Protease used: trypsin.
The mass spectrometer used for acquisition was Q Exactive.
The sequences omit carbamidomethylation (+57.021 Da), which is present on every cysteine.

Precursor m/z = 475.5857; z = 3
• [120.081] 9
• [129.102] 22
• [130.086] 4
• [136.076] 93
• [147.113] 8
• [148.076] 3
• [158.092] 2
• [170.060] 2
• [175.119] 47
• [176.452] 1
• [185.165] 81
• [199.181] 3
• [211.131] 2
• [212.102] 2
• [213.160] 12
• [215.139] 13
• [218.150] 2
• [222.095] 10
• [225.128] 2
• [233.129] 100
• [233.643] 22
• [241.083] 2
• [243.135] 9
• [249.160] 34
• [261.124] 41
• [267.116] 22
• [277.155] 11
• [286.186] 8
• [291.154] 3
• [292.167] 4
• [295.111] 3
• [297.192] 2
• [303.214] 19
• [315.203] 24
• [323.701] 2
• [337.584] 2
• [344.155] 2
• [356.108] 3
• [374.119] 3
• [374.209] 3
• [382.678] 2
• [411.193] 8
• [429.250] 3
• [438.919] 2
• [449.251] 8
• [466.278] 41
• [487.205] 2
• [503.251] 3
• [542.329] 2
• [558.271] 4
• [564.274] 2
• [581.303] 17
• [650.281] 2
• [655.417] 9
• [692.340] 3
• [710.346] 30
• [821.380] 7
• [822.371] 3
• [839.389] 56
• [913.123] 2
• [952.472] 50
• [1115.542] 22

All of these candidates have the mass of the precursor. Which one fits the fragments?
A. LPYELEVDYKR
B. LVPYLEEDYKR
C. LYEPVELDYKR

B (LVPYLEEDYKR).

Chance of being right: 0.99
Peaks accounted for:
136.076: immonium Y
158.092: y(1)-17
175.119: y(1)
185.165: a(2)
213.160: b(2)
215.139: internal LE-28
225.128: y(3)-17(2+)
233.129: internal PY-28
233.643: y(3)(2+)
243.135: internal LE
249.160: internal YL-28
261.124: internal PY
277.155: internal YL
286.186: y(2)-17
291.154: y(4)(2+)
292.167: internal YK
303.214: y(2)
356.108: internal EED-18
374.119: internal EED
374.209: internal PYL
411.193: y(6)-18(2+)
449.251: y(3)-17
466.278: y(3)
487.205: internal LEED
503.251: internal PYLE
558.271: y(8)(2+)
564.274: y(4)-17
581.303: y(4)
692.340: y(5)-18
710.346: y(5)
821.380: y(6)-18
839.389: y(6)
952.472: y(7)
1115.542: y(8)